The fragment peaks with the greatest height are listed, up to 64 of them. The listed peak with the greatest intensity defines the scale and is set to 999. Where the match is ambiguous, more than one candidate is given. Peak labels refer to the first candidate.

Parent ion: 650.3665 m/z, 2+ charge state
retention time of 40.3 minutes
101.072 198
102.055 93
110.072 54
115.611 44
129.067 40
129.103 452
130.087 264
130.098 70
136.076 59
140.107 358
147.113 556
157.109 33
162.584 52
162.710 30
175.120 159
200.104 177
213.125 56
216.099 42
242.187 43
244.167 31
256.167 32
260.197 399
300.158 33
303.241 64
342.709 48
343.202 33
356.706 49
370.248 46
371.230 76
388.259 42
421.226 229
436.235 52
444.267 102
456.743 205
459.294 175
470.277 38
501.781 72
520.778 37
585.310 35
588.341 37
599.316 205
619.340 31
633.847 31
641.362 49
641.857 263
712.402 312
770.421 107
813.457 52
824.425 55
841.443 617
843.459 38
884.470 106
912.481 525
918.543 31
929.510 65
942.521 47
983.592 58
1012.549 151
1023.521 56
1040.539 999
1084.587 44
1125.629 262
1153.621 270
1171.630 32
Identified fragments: 1040.539 -> b8; 841.443 -> b6; 147.113 -> y1; 912.481 -> b7; 129.103 -> y1-H2O; 260.197 -> y2; 712.402 -> b5; 1153.621 -> b9; 130.087 -> y1-NH3; 641.857 -> prec-NH3^2+; 1125.629 -> y9-H2O; 421.226 -> b6^2+; 599.316 -> b4; 456.743 -> b7^2+; 101.072 -> imm Q; 200.104 -> internal-AQ; 459.294 -> y4; 1012.549 -> a8; 102.055 -> imm E; 371.230 -> y3-NH3; 1023.521 -> b8-NH3; 824.425 -> b6-NH3; 641.362 -> prec-H2O^2+; 356.706 -> b5^2+; 370.248 -> y3-H2O; 242.187 -> y2-H2O; 388.259 -> y3; 470.277 -> b3; 520.778 -> b8^2+; 588.341 -> y5
Candidate peptides:
  RK[Propionyl]EEIEAQIK: 90%
Molecular formula: C56H98N16O19
Calculated mass: 1298.7194 Da
Precursor error: -0.7 ppm
Share of listed intensity explained: 76%
Protein: 26S proteasome non-ATPase regulatory subunit 9 (PSMD9, O00233)
Location: 29-38
Precursor neutral mass: 1298.718 Da

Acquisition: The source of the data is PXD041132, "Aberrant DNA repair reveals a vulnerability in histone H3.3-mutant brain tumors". The sample analysed here came from Homo sapiens. The sample: strain: U2OS; material: cells (histone gel bands from total extract). The proteins underwent trypsin digestion. Mass spectrometer: Q Exactive HF. Fragmentation method: HCD.